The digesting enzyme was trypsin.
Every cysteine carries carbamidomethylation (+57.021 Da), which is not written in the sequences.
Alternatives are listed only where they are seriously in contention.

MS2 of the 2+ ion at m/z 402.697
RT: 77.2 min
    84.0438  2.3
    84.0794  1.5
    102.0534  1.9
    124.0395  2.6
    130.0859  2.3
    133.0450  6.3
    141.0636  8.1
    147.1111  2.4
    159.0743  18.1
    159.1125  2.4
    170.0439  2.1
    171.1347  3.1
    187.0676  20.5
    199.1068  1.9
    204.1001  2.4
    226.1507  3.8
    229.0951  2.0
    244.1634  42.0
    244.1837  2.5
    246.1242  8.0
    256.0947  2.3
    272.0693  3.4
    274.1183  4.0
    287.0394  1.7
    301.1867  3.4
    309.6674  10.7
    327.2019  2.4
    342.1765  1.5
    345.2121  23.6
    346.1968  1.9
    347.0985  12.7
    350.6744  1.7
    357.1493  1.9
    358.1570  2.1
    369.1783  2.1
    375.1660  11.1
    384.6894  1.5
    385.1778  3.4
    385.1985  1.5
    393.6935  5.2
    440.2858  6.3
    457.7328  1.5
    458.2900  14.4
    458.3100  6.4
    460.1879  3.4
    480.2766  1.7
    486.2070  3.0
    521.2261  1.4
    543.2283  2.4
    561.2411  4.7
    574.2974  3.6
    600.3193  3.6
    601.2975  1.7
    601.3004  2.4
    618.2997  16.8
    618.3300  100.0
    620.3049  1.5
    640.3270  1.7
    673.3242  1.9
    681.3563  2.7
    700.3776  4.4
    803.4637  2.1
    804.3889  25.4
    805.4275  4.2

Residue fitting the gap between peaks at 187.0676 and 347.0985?
The spacing of 160.0309 matches cysteine (C) with carbamidomethylation, whose residue mass is 160.0306.

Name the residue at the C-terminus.
Residue: lysine (K).

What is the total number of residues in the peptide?
Residue count: 7.

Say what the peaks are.
y1 +K = 147.1111, y2 +P = 244.1634, y3 +T = 345.2121, y4 +I = 458.2900, y5 +C = 618.3300, y5^2 = 309.6674, b2 +GE = 187.0676, b3 +C = 347.0985, b4 +I = 460.1879, b5 +T = 561.2411, y1-NH3 = 130.0859, y3-H2O = 327.2019, y4-H2O = 440.2858, y5-H2O = 600.3193, y5-NH3 = 601.3004, b5-H2O = 543.2283, a2 = 159.0743, precursor-H2O^2 = 393.6935, precursor = 804.3889, internal TP = 199.1068, internal CI-CO = 246.1242, internal CI = 274.1183, internal CIT = 375.1660, imm(E-H2O) = 84.0438, imm(K-NH3) = 84.0794, imm(E) = 102.0534

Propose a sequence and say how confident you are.
GECITPK
Probability correct: 0.98
Also possible: nothing close

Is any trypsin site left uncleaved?
Zero missed sites.

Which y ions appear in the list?
y1, y2, y3, y4 and y5.

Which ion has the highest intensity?
That peak, m/z 618.3300, is y5: the last 5 residues (CITPK), charge 1+.